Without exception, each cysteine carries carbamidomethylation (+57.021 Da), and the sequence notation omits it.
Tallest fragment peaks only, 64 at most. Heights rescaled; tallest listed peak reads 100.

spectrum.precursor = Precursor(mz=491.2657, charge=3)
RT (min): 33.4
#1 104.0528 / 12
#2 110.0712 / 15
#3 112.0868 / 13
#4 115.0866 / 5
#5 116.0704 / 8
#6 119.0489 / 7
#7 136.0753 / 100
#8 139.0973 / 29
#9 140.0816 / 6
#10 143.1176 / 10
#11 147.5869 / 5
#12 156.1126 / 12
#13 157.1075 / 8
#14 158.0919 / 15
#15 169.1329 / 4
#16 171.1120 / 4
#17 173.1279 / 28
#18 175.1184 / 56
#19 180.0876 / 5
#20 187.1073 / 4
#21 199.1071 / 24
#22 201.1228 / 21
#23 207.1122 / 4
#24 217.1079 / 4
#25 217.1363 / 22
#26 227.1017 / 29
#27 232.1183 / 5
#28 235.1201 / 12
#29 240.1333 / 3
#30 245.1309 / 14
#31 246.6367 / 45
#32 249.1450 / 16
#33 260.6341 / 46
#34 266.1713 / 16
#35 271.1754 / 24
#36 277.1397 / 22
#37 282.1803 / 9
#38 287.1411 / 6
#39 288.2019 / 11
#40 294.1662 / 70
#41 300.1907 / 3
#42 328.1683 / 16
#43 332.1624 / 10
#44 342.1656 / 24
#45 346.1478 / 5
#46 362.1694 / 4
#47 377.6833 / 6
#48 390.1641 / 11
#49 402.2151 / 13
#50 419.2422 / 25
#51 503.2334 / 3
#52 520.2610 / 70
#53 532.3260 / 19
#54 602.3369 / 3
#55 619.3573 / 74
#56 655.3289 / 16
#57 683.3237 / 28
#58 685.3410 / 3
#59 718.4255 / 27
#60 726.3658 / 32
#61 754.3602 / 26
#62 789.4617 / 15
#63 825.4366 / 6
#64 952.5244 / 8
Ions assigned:
- 104.05: immonium M
- 110.07: immonium H
- 112.09: immonium R-NH3
- 136.08: immonium Y
- 143.12: int(AV-CO)
- 147.59: b2++
- 157.11: y1-H2O
- 158.09: y1-NH3
- 171.11: int(AV)
- 173.13: int(SL-CO)
- 175.12: y1
- 187.11: b3-H2O++
- 199.11: int(PE-CO)
- 201.12: int(SL)
- 217.14: int(LM-CO)
- 227.10: int(PE)
- 235.12: int(HP)
- 245.13: int(LM)
- 260.63: b4++
- 266.17: a2
- 271.18: y2-NH3
- 277.14: b2-NH3
- 282.18: int(VSL-H2O)
- 288.20: y2
- 294.17: b2
- 300.19: int(VSL)
- 332.16: int(SLM)
- 342.17: b5++
- 377.68: b6++
- 390.16: int(PEY)
- 402.22: y3-NH3
- 419.24: y3
- 503.23: b4-NH3
- 520.26: b4
- 532.33: y4
- 602.34: y5-NH3
- 619.36: y5
- 655.33: a5
- 683.32: b5
- 718.43: y6
- 726.37: a6
- 754.36: b6
- 789.46: y7
- 952.52: y8
Matches:
  RHPEYAVSLMLR 99%
Modified residues: none
Chemical formula: C65H106N20O17S
Calculated mass: 1470.7766 Da
Precursor mass error: -0.9 ppm
Explained intensity: 84%
Cleavages seen: 9 of 11
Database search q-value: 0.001
Taxon: Vicugna pacos
Measured neutral mass: 1470.775 Da
Order not fixed by the main ion series: R1-H2, P3-E4

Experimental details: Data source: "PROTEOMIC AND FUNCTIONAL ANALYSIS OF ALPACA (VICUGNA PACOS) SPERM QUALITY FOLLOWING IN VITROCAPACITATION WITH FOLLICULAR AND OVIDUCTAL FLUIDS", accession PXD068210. In terms of species, the sample is from Vicugna pacos. Protein digestion was performed with trypsin. For these measurements the instrument was Q Exactive and fragmentation was done by HCD.